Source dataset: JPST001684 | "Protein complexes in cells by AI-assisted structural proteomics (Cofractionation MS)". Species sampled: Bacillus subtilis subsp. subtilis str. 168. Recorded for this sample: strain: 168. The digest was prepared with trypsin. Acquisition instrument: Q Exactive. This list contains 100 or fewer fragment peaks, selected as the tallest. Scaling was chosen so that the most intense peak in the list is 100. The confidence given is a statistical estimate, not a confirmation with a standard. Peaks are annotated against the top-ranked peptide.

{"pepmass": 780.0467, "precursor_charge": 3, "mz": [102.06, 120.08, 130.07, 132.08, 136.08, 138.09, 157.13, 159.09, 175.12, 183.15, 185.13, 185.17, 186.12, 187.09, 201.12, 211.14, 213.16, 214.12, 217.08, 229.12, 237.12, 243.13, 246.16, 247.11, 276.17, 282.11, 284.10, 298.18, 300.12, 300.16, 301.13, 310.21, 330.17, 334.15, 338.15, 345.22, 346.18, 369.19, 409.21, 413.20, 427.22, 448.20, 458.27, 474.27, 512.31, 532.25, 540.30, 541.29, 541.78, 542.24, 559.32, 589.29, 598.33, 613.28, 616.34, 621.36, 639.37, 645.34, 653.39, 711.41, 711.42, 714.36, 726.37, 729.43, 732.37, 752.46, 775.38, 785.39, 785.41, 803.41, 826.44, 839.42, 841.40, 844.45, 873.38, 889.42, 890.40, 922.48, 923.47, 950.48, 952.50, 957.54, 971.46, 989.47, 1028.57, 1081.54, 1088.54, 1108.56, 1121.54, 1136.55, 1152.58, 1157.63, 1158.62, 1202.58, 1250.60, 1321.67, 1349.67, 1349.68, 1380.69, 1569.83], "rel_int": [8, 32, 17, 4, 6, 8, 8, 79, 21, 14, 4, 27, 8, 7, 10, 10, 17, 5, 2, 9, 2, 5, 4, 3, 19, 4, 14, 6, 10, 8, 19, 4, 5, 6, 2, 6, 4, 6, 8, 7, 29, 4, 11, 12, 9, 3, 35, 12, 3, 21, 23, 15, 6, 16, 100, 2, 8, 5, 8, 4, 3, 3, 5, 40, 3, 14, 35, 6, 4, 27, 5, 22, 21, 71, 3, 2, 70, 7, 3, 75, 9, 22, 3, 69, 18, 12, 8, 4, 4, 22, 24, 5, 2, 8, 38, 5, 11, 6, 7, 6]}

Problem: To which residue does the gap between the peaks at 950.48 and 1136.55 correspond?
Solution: Gap: 186.07 | Match: tryptophan (W) | Residue mass: 186.08

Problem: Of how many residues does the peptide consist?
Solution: A total of 19 residues.

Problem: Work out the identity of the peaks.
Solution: 175.12 (y1), 246.16 (y2), 345.22 (y3), 474.27 (y4), 589.29 (y5), 775.38 (y6), 890.40 (y7), 989.47 (y8), 1088.54 (y9), 1202.58 (y10), 369.19 (b3), 532.25 (b4), 645.34 (b5), 732.37 (b6), 803.41 (b7), 950.48 (b8), 1136.55 (b9), 1250.60 (b10), 1349.67 (b11), 873.38 (y7-NH3), 971.46 (y8-H2O), 714.36 (b6-H2O), 785.39 (b7-H2O), 922.48 (a8), 1108.56 (a9), 1321.67 (a11), 300.16 (int(EVA)), 448.20 (int(FWN)), 102.06 (imm. E), 120.08 (imm. F), 136.08 (imm. Y), 159.09 (imm. W)

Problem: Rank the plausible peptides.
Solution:
* RPDYISAFWNVVN[+0.9840]WDEVAR, high

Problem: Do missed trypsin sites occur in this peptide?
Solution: No site was missed.